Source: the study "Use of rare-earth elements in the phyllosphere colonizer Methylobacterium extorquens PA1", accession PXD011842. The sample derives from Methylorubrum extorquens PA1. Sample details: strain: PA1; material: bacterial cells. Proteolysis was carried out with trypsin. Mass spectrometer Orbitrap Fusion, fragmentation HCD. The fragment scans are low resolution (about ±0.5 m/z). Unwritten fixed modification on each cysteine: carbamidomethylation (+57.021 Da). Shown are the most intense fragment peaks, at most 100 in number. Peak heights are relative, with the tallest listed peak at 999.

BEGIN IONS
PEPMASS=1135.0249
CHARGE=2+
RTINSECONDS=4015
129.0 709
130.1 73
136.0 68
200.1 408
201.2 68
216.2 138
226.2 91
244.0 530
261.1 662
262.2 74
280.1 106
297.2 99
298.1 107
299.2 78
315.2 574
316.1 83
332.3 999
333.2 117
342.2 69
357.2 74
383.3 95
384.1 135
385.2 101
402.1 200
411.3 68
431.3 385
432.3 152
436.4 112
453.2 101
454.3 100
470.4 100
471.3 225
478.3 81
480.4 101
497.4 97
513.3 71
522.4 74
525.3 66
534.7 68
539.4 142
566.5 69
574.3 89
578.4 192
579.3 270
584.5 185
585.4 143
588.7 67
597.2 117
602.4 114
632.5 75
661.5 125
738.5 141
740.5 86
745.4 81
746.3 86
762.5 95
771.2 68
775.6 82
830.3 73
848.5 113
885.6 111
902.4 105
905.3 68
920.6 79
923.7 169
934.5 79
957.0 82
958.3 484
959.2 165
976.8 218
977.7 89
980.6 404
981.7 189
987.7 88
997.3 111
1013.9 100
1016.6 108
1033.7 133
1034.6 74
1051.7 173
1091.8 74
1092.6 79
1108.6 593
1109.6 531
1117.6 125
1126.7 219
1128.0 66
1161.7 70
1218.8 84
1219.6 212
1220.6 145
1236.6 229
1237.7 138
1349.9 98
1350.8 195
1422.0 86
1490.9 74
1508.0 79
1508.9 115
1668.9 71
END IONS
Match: NEASSLCSALQGAGGQCFVAKN - confident, 99%
Mass error: +3.9 ppm | Intensity explained: 52% | Cleavages seen: 16 of 21 | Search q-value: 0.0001 | Observed mass: 2268.035 Da
Annotation: 216.2 (a2) | 226.2 (b2-H2O) | 244.0 (b2) | 261.1 (y2) | 297.2 (b3-H2O) | 298.1 (b3-NH3) | 315.2 (b3) | 332.3 (y3) | 384.1 (b4-H2O) | 402.1 (b4) | 431.3 (y4) | 432.3 (y4 isotope) | 471.3 (b5-H2O) | 574.3 (a6) | 578.4 (y5) | 584.5 (b6-H2O) | 602.4 (b6) | 738.5 (y6) | 745.4 (b7-NH3) | 762.5 (b7) | 848.5 (y7-H2O) | 902.4 (b9-H2O) | 920.6 (b9) | 923.7 (y8) | 934.5 (y18(2+)) | 980.6 (y9) | 981.7 (y9 isotope) | 1013.9 (y20(2+)) | 1016.6 (b10-NH3) | 1033.7 (b10 or y10-H2O) | 1051.7 (y10) | 1108.6 (y11) | 1161.7 (b11) | 1219.6 (y12-NH3) | 1220.6 (y12-NH3 isotope) | 1236.6 (y12) | 1237.7 (y12 isotope) | 1349.9 (y13) | 1490.9 (y15-NH3) | 1508.0 (y15)